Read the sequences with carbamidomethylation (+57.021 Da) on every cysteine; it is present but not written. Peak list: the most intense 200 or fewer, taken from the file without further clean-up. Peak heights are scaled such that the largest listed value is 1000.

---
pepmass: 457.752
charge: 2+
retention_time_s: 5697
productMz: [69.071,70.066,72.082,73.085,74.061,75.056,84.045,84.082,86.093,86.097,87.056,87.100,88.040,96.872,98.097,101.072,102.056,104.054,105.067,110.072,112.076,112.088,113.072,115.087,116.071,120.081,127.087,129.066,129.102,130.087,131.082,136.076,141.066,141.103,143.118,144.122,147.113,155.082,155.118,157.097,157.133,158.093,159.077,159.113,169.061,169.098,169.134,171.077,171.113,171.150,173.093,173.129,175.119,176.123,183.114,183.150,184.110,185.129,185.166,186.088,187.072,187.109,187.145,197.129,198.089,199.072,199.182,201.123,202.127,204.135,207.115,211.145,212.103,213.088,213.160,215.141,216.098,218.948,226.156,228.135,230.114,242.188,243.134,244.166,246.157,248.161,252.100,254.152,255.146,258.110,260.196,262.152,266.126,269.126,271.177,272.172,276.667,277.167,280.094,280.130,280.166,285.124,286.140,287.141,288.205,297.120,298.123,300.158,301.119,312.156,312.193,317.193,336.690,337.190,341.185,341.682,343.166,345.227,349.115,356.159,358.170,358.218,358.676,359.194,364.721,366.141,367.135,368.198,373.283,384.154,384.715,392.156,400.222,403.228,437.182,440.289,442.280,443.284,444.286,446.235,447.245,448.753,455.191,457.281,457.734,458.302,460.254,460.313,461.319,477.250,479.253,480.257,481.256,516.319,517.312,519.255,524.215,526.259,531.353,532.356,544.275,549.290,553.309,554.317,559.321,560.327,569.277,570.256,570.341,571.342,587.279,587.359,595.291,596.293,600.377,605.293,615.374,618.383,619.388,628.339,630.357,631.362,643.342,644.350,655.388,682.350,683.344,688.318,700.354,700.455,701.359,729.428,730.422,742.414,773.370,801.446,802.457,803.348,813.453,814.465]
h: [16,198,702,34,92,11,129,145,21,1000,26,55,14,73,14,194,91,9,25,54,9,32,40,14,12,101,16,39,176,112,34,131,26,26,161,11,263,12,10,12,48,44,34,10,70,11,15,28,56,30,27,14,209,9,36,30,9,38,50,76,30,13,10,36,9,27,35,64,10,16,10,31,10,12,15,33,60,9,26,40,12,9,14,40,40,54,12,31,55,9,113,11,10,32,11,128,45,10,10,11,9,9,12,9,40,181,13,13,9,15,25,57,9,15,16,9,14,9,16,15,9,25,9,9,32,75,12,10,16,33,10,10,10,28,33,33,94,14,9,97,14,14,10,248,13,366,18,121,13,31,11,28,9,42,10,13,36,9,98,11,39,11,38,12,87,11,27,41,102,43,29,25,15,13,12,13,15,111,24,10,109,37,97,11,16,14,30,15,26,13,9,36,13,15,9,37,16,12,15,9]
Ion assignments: 147.113 y1 +K, 260.196 y2 +I, 373.283 y3 +L, 460.313 y4 +S, 531.353 y5 +A, 618.383 y6 +S, 169.061 b2 +[-17.0265]-QG, 297.120 b3 +Q, 384.154 b4 +S, 455.191 b5 +A, 129.102 y1-H2O, 130.087 y1-NH3, 242.188 y2-H2O, 600.377 y6-H2O, 364.721 y7-H2O++, 280.094 b3-NH3, 366.141 b4-H2O, 437.182 b5-H2O, 524.215 b6-H2O, 84.045 a1, 141.066 a2, 269.126 a3, 356.159 a4, 448.753 parent-H2O++, 359.194 int SASL, 84.082 immonium K-NH3, 86.097 immonium L/I, 101.072 immonium Q, 87.100 immonium L/I M+1, 298.123 b3 M+1, 461.319 y4 M+1, 532.356 y5 M+1, 619.388 y6 M+1
Likeliest peptide: [-17.0265]-QGQSASLIK, probability 0.99
PTMs: cyclisation to pyroglutamate on the N-terminus
Theoretical neutral mass: 913.4869 Da
Matched intensity: 33%
Cleavages seen: 7 of 8
Order not fixed by the main ion series: Q1-G2
Probable second peptide in the scan: KQASEVVALEAAR, 3+, precursor 457.93. Ions: 175.119 y1, 246.157 y2, 317.193 y3, 446.235 y4, 544.275 b5, 559.321 y5, 630.357 y6, 643.342 b6, 729.428 y7, 742.414 b7, 813.453 b8

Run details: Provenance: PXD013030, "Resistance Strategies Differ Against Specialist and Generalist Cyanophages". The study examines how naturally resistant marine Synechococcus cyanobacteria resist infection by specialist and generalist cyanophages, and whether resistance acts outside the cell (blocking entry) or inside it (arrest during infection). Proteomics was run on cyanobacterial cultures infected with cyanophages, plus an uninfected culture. Sample conditions: organism: Synechococcus; treatment: cyanophage infection. Protease used: trypsin. These are HCD spectra acquired on Q Exactive.